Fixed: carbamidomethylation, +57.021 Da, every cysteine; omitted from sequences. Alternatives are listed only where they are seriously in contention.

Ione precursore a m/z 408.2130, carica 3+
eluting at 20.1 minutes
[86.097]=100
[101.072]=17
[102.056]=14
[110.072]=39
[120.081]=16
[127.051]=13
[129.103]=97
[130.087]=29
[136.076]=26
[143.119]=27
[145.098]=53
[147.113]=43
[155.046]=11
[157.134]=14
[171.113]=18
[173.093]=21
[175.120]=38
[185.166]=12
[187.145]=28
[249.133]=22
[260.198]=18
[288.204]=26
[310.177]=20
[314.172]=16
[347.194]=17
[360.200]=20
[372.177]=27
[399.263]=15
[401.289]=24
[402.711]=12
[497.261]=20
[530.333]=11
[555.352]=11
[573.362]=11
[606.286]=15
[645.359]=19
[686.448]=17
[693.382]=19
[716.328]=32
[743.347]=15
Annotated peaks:
- 175.120: y1
- 360.200: y4
- 497.261: y5
- 249.133: y5++
- 693.382: y7
- 347.194: y7++
- 173.093: b2
- 402.711: y8-H2O++
- 145.098: a2
- 86.097: immonium L/I
- 102.056: immonium E
- 110.072: immonium H
Top hit: TALDEPVHGGAR, probable
Mods: none | Chemical formula: C51H83N17O18 | Calculated monoisotopic mass: 1221.6102 Da | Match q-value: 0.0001 | Observed mass: 1221.617 Da | Order not shown by the fragments: T1-A2, L3-E5, P6-V7, G9-A11

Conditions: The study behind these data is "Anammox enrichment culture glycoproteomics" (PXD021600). Species in the dataset: Candidatus Kuenenia stuttgartensis and Candidatus Brocadia sapporoensis. Experimental condition: material: enrichment culture biomass. The digesting enzyme was trypsin. Mass spectrometer: Q Exactive. Fragmentation method: HCD.